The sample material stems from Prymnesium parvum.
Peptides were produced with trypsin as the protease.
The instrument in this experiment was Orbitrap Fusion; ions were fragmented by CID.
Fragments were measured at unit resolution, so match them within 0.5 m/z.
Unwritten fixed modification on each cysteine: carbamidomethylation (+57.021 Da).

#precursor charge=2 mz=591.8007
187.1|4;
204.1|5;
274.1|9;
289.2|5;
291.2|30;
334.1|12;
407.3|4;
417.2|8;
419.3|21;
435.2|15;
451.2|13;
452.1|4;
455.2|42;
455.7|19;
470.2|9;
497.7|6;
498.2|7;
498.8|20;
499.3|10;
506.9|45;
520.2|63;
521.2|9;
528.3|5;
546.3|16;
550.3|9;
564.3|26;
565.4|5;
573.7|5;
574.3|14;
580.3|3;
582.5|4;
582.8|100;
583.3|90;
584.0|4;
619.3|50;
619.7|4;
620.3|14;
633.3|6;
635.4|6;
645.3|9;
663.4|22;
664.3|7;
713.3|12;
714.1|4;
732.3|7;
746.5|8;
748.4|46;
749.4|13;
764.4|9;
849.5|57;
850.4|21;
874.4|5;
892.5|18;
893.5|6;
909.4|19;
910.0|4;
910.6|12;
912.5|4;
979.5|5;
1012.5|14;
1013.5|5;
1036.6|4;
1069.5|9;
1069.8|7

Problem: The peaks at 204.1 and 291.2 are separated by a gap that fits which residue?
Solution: Delta = 87.1; match: serine (S) (residue mass 87.0).

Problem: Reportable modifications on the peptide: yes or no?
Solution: None.

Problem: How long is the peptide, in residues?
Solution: The peptide is 11 residues long.

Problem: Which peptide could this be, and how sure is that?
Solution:
1) LGYTEVTQSGK (secure, 99%)

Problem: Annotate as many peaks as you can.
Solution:
  204.1 y2
  291.2 y3
  419.3 y4
  520.2 y5
  619.3 y6
  748.4 y7
  849.5 y8
  1012.5 y9
  506.9 y9++
  1069.5 y10
  334.1 b3
  435.2 b4
  564.3 b5
  663.4 b6
  764.4 b7
  892.5 b8
  979.5 b9
  1036.6 b10
  187.1 y2-NH3
  274.1 y3-NH3
  417.2 b4-H2O
  546.3 b5-H2O
  645.3 b6-H2O
  746.5 b7-H2O
  874.4 b8-H2O
  407.3 a4
  635.4 a6
  582.8 precursor-H2O++
  521.2 y5 iso1
  565.4 b5 iso1
  664.3 b6 iso1
  749.4 y7 iso1
  850.4 y8 iso1
  893.5 b8 iso1
  1013.5 y9 iso1